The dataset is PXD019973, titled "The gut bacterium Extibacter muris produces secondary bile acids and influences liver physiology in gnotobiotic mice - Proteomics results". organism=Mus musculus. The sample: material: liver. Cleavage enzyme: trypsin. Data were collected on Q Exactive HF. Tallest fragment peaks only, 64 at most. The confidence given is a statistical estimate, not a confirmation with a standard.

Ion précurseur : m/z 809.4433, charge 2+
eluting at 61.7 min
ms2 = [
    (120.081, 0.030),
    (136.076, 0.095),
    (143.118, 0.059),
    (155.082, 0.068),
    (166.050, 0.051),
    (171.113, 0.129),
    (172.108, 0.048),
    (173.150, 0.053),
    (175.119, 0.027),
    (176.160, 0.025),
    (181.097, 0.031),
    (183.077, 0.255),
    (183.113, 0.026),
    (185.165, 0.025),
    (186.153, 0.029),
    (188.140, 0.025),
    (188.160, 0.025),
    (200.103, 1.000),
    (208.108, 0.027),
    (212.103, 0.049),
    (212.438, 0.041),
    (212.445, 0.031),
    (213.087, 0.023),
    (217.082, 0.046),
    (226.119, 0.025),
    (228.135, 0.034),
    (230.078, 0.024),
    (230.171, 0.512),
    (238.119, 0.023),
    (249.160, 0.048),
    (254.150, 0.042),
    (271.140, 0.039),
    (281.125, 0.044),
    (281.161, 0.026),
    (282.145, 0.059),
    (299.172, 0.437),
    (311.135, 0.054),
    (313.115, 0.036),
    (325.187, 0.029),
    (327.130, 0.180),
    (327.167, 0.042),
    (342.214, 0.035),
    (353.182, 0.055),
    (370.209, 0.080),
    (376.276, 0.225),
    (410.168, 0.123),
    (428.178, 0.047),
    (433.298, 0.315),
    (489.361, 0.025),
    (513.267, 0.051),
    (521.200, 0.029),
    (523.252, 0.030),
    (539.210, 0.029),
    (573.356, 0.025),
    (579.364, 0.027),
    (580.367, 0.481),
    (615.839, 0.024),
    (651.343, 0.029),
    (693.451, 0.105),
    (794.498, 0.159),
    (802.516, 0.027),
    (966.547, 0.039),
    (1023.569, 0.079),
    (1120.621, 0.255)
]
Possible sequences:
1. AQVAQPGGDTIFGK[+229.1629] [99%]
Precursor error: -0.3 ppm
Intensity explained: 79%
Bond coverage: 11 of 13
From protein: Adenosine 5'-monophosphoramidase HINT1 (Hint1, P70349)
Residues: 8-21
Taxon: Mus musculus
Peak assignments: 120.081: Imm-F; 143.118: internal VA-CO; 155.082: internal PG; 171.113: internal VA; 172.108: a2+; 183.077: b2-NH3+; 200.103: b2+; 212.103: internal PGG; 217.082: internal DT; 226.119: internal QP; 228.135: internal QV; 230.078: internal GGD; 230.171: intact tag; 281.161: b3-H2O+; 282.145: b3-NH3+; 299.172: b3+; 327.130: internal PGGD; 342.214: a4+; 353.182: b4-NH3+; 370.209: b4+; 376.276: y1+; 428.178: internal PGGDT; 433.298: y2+; 580.367: y3+; 615.839: y10-H2O++; 693.451: y4+; 794.498: y5+; 966.547: y7+; 1023.569: y8+; 1120.621: y9+